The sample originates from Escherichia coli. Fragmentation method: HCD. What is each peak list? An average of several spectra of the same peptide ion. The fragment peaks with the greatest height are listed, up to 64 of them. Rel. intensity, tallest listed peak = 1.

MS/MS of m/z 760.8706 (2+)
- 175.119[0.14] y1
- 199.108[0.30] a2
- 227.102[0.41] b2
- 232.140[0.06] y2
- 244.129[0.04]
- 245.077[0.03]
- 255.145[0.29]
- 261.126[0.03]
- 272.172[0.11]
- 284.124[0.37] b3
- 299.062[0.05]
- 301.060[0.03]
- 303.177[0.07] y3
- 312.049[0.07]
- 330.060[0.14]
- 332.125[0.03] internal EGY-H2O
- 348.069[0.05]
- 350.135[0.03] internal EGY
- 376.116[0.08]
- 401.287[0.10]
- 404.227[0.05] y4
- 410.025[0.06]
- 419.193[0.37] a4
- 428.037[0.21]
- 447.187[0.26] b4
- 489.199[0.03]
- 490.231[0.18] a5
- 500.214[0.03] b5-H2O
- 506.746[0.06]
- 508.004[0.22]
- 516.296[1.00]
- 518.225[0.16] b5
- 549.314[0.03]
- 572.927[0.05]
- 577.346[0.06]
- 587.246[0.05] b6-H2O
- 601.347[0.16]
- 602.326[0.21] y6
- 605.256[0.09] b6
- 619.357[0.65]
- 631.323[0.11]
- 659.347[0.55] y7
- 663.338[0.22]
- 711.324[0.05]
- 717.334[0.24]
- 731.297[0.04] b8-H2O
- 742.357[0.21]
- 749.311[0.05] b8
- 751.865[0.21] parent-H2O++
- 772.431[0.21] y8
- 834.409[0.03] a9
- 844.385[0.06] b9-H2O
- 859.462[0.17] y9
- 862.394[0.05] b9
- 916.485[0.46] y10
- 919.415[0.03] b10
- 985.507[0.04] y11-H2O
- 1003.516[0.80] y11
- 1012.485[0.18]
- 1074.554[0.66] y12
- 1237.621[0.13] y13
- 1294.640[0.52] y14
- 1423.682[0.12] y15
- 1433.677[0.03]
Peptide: PEGYASGSLGPTTAGR
Confidence in the match: near certain, 99%
Other candidates: none
Mods: none | Elemental formula: C64H101N19O24 | Monoisotopic mass: 1519.7267 Da | Share of listed intensity explained: 60% | Backbone bonds with an ion: 14 of 15 | Species: Escherichia coli